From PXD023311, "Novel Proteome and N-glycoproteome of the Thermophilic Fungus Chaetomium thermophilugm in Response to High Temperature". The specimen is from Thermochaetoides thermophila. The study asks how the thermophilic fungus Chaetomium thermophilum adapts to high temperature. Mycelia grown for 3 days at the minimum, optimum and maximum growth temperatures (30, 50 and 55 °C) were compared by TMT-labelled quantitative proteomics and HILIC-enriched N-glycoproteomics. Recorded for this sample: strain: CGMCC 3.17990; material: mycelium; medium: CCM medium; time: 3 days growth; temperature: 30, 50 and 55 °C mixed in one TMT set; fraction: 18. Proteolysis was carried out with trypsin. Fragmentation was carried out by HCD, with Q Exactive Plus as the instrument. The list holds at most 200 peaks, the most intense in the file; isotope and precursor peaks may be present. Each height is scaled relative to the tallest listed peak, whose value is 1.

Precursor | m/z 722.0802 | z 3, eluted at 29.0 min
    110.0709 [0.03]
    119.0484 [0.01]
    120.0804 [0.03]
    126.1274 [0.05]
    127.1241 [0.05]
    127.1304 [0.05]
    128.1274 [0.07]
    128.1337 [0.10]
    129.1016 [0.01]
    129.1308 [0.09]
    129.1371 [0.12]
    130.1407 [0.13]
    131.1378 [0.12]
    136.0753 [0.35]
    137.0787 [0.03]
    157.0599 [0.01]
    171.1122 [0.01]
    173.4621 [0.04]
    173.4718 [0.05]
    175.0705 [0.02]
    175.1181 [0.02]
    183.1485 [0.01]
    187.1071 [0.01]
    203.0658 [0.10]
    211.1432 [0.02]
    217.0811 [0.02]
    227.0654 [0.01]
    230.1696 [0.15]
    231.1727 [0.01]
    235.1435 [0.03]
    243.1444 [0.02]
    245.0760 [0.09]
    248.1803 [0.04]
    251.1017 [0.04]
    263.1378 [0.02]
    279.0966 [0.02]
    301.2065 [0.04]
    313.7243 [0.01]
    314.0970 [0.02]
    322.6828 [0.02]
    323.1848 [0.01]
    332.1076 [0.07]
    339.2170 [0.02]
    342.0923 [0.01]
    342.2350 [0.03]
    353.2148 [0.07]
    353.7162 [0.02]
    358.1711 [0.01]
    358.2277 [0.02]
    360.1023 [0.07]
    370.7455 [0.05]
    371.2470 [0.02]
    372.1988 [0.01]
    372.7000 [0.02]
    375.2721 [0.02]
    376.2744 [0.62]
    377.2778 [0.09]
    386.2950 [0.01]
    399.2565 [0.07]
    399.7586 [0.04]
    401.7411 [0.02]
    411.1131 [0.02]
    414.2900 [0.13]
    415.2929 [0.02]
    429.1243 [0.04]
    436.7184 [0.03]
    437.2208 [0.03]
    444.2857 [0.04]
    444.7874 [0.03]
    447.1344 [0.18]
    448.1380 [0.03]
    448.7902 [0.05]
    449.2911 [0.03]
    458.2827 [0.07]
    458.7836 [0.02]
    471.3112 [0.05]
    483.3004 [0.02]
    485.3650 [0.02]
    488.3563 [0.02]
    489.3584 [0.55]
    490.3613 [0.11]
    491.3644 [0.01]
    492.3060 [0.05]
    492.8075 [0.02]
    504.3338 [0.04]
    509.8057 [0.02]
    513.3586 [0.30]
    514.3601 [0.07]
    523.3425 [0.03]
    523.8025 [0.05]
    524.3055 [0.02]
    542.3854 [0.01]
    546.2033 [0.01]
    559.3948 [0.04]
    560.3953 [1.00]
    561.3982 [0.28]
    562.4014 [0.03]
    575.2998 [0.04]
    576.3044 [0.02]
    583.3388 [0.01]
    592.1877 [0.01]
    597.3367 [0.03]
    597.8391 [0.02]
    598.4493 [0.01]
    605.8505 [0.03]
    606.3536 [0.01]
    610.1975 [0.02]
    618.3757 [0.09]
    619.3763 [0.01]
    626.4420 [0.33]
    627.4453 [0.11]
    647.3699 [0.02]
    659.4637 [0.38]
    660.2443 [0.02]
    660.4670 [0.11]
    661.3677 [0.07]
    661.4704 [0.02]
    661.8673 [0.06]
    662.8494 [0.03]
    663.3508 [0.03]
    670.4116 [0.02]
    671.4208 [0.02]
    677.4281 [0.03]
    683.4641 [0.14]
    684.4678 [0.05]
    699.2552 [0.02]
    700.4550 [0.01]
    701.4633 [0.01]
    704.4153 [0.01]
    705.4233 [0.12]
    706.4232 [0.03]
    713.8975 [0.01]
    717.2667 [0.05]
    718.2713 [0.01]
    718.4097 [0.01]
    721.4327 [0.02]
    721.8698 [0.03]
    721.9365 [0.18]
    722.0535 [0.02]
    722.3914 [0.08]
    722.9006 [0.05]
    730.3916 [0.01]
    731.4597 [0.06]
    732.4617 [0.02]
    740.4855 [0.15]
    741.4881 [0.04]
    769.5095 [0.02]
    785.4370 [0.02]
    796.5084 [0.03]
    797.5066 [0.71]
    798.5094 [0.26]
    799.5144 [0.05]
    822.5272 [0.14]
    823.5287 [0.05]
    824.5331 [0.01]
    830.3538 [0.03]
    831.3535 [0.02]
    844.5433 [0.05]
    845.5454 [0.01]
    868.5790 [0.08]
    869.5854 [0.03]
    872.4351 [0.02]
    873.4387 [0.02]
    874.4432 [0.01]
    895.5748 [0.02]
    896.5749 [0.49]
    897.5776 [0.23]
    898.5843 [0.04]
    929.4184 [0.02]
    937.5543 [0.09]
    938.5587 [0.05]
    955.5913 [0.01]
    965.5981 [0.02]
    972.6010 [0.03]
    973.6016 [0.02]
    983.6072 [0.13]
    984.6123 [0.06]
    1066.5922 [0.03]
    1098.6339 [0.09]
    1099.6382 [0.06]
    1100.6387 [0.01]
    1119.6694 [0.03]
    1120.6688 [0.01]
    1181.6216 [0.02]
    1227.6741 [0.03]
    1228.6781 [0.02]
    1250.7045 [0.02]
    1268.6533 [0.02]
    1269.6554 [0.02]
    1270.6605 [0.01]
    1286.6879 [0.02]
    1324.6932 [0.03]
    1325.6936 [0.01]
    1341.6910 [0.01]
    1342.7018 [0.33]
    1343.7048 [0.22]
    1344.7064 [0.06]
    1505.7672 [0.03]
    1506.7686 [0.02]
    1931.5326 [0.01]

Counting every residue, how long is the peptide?
The peptide is 17 residues long.

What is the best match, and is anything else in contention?
[TMT6plex]-AIVLGGGVSDEDYVALK[TMT6plex]
How sure: near certain, 99%

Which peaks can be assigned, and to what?
reporter	126.1274
reporter	127.1241
reporter	127.1304
reporter	128.1274
reporter	128.1337
reporter	129.1308
reporter	129.1371
reporter	130.1407
reporter	131.1378
Y immonium	136.0753
Y immonium isotope	137.0787
LG internal	171.1122
SD-CO internal	175.0705
VS internal	187.1071
SD internal	203.0658
DE-CO internal	217.0811
DE-H2O internal	227.0654
cleaved tag	230.1696
cleaved tag isotope	231.1727
YV-CO internal	235.1435
DE internal	245.0760
DY-CO internal	251.1017
YV internal	263.1378
DY internal	279.0966
b1	301.2065
SDE-H2O internal	314.0970
SDE internal	332.1076
DED-H2O internal	342.0923
DED internal	360.1023
y1	376.2744
y1 isotope	377.2778
a2	386.2950
b2	414.2900
b2 isotope	415.2929
SDED internal	447.1344
SDED internal isotope	448.1380
a3	485.3650
y2	489.3584
y2 isotope	490.3613
y2 2nd isotope	491.3644
b3	513.3586
b3 isotope	514.3601
y3-H2O	542.3854
y3	560.3953
y3 isotope	561.3982
y3 2nd isotope	562.4014
a4	598.4493
b4	626.4420
b4 isotope	627.4453
y4	659.4637
y4 isotope	660.4670
y4 2nd isotope	661.4704
b5	683.4641
b5 isotope	684.4678
b6	740.4855
b6 isotope	741.4881
a7	769.5095
b7	797.5066
b7 isotope	798.5094
b7 2nd isotope	799.5144
y5	822.5272
y5 isotope	823.5287
y5 2nd isotope	824.5331
a8	868.5790
a8 isotope	869.5854
b8	896.5749
b8 isotope	897.5776
b8 2nd isotope	898.5843
y6	937.5543
y6 isotope	938.5587
b9-H2O	965.5981
b9	983.6072
b9 isotope	984.6123
y7	1066.5922
b10	1098.6339
b10 isotope	1099.6382
b10 2nd isotope	1100.6387
y8	1181.6216
b11	1227.6741
b11 isotope	1228.6781
y9	1268.6533
y9 isotope	1269.6554
y9 2nd isotope	1270.6605
b12-H2O	1324.6932
b12-H2O isotope	1325.6936
b12	1342.7018
b12 isotope	1343.7048
b12 2nd isotope	1344.7064
b13	1505.7672
b13 isotope	1506.7686

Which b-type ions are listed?
b1, b2, b3, b4, b5, b6, b7, b8, b9, b10, b11, b12 and b13.

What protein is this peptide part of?
Uncharacterized protein (CTHT_0000280, G0RXT1, Chaetomium thermophilum), residues 77 to 93.

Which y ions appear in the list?
y1, y2, y3, y4, y5, y6, y7, y8 and y9.

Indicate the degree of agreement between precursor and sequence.
Calculation gives m/z 722.0804, hence an error of -0.2 ppm.